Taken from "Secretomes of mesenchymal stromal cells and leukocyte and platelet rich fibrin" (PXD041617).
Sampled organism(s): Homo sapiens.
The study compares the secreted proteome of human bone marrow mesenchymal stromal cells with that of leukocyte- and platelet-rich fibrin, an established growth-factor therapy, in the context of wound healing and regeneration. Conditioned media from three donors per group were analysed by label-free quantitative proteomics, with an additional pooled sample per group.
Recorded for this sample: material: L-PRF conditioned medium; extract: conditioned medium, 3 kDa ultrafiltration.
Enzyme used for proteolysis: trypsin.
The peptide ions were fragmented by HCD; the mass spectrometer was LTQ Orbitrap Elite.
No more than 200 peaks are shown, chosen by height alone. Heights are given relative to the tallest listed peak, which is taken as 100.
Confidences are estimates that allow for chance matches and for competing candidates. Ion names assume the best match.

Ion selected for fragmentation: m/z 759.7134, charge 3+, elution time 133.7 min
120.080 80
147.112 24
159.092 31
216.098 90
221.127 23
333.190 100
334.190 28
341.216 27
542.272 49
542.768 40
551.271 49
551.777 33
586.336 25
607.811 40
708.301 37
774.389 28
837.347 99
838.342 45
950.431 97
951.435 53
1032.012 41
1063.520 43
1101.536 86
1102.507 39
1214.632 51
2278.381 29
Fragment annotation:
147.11,y(1) +K
333.19,y(2) +W
708.30,y(5) +MED
837.35,y(6) +E
950.43,y(7) +I
1063.52,y(8) +L
216.10,b(2) +SQ
586.34,b(5) +LTR
774.39,b(7) +MG
1101.54,b(10) +PTE
551.27,b(10) 2+
1214.63,b(11) +L
607.81,b(11) 2+
542.27,b(10)-H2O 2+
159.09,imm. W
551.78,b(10) 2+ isotope
951.44,y(7) isotope
Peptide matches:
1) SQLTRMGPTELLIEMEDWK, probability 99%
PTMs: none | Formula: C99H161N25O32S2 | Precursor mass error: +0.1 ppm | Share of listed intensity explained: 73% | Backbone bonds with an ion: 10 of 18 | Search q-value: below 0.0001 | From protein: Fibrinogen beta chain (FGB, P02675) | Organism: Homo sapiens | Neutral mass: 2276.118 Da | Peptide ends: one end was not made by the enzyme | Order not shown by the fragments: S1-Q2, L3-R5, M6-G7, P8-E10, M15-D17